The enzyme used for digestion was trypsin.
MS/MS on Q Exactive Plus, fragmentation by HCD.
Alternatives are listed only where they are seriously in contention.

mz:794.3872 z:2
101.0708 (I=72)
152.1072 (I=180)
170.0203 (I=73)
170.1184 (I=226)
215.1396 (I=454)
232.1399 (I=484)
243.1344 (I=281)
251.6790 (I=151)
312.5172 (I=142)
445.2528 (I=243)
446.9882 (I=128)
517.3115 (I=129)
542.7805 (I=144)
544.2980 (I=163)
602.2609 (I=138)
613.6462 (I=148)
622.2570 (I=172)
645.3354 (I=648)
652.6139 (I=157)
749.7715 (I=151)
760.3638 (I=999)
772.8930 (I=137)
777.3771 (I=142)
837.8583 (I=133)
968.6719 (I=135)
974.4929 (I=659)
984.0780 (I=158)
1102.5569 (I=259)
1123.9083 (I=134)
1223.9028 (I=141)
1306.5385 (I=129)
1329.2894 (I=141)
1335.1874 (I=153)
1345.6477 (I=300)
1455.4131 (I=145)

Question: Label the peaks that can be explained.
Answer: 232.1399 is y2 +GR | 445.2528 is y4 +NV | 645.3354 is y6 +AE | 760.3638 is y7 +D | 974.4929 is y8 +K(hib) | 1102.5569 is y9 +Q | 1345.6477 is y11 +EN | 243.1344 is b2 +IE | 542.7805 is y9-H2O++ | 215.1396 is a2 | 101.0708 is immonium Q

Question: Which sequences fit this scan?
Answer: IEENQK(hib)DAENVGR (confidence 0.90)